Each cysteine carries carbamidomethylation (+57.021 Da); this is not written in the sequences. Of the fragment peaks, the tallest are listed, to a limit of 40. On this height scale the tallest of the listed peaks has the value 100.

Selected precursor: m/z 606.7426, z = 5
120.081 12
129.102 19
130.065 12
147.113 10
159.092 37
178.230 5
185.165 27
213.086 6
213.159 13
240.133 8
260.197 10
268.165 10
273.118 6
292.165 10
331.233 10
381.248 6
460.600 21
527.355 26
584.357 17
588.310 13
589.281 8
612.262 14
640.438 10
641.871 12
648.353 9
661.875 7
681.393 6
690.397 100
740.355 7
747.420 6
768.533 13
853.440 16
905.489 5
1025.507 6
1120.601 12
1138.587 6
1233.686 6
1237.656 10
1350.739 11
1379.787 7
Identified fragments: [(147.113, "y1+"), (260.197, "y2+"), (331.233, "y3+"), (527.355, "y5+"), (640.438, "y6+"), (768.533, "y7+"), (584.357, "y11++"), (641.871, "y12++"), (1379.787, "y13+"), (690.397, "y13++"), (460.600, "y13+++"), (213.159, "b2+"), (1237.656, "b13+"), (1350.739, "b14+"), (129.102, "y1-H2O+"), (681.393, "y13-H2O++"), (185.165, "a2+"), (213.086, "int(PD)"), (268.165, "int(PVA)"), (273.118, "int(GSGA)"), (292.165, "int(YK)"), (381.248, "int(IPVA)"), (612.262, "int(PDGENV)"), (120.081, "immonium F"), (159.092, "immonium W")]
Candidate sequences:
#1 VLGSGAFGTVYKGIWIPDGENVKIPVAIK as its M+1 isotope (high, 90%)
PTMs: none | Chemical formula: C143H226N34O38 | Intensity explained: 77% | Protein's organism: Homo sapiens | Residues the ladder does not order: V1-L2, G3-G13, W15-I16, G19-V22, P25-V26

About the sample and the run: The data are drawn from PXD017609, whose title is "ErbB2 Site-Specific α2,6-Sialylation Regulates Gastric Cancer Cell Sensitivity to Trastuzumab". Species of origin: Homo sapiens. Experimental condition: material: ErbB2 immunoprecipitate, gel band. The protease used was trypsin. Spectra were recorded on Orbitrap Fusion using HCD fragmentation.